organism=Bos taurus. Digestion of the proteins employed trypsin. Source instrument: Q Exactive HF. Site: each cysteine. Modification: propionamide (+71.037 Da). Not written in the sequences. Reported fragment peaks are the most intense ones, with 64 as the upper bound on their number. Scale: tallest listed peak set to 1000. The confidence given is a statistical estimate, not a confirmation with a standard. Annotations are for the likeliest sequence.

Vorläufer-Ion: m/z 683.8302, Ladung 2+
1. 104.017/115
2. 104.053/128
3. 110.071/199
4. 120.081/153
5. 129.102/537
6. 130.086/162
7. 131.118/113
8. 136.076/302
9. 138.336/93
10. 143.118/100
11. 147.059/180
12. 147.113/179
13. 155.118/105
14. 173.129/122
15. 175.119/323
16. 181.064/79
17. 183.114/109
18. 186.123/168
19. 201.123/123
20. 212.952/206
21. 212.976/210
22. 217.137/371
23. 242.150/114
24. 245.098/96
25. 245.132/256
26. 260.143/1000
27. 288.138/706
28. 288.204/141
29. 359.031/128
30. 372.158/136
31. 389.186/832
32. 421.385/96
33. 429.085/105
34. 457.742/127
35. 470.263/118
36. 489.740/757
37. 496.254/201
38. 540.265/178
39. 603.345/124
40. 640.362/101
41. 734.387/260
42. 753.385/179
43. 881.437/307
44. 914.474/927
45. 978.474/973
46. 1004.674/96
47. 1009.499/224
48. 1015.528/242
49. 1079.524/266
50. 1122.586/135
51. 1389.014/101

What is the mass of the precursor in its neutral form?
Mass (neutral) 1365.646 Da, computed as (m/z − 1.00728) × 2.

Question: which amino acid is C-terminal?
That is arginine (R).

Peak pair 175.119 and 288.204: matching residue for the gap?
Observed difference: 113.085. Matching residue: leucine or isoleucine (L/I). Residue mass: 113.084.

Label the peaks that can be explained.
- y1 +R, 175.119
- y2 +I, 288.204
- y5 +SEV, 603.345
- y6 +M, 734.387
- y8 +PM[+15.9949], 978.474
- y8(2+), 489.740
- y9 +T, 1079.524
- y9(2+), 540.265
- b2 +CL, 288.138
- b3 +T, 389.186
- y8-64, 914.474
- y8-64(2+), 457.742
- y9-64, 1015.528
- a1, 147.059
- a2, 260.143
- int(PM[+15.9949]), 245.098
- imm(M), 104.053

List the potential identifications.
CLTPM[+15.9949]MSEVIR
ID confidence: good, 95%

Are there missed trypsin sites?
It has none.

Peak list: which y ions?
y1, y2, y5, y6, y8 and y9.